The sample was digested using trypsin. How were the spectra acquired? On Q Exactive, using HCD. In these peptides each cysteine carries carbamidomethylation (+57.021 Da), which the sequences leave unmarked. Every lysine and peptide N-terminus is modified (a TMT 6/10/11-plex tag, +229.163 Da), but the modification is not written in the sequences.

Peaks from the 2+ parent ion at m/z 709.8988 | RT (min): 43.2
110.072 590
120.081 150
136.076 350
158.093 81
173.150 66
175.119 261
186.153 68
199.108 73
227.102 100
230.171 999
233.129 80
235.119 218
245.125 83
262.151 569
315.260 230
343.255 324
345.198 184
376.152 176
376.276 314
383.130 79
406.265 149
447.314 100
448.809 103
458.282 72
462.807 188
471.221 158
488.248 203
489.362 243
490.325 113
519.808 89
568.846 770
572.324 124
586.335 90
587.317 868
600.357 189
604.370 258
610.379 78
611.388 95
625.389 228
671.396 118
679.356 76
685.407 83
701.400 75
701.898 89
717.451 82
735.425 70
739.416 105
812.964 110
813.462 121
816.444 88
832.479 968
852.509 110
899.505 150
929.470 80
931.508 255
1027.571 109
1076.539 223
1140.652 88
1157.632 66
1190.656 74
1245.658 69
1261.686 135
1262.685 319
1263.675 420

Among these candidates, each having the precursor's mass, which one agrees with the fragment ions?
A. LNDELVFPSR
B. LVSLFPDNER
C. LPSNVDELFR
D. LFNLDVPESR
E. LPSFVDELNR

Option D, LFNLDVPESR.

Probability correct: 0.99
Matched peaks:
immonium F 120.08
y1-NH3 158.09
y1 175.12
intact tag 230.17
y2-NH3 245.13
y2 262.15
a1 315.26
b1 343.26
y4-NH3 471.22
y4 488.25
b2 490.33
y5 587.32
b3 604.37
b4 717.45
b5 832.48
y8 929.47
y9 1076.54